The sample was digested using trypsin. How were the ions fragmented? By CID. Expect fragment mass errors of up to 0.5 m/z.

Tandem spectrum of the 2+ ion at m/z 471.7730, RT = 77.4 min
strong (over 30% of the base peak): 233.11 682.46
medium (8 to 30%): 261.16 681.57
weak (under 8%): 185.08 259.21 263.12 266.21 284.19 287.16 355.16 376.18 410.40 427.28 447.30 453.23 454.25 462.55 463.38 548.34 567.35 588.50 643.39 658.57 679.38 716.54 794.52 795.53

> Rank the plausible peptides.
FIDVLAEK[+8.0142]
ID confidence: 99%

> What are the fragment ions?
233.11 a2; 261.16 b2; 284.19 y2; 355.16 y3; 376.18 b3; 567.35 y5; 682.46 y6; 795.53 y7

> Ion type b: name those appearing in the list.
b2 and b3.

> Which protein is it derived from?
Adenylosuccinate lyase (purB, Q99SX9), residues 120 to 127.

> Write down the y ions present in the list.
y2, y3, y5, y6 and y7.

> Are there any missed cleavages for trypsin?
No, none.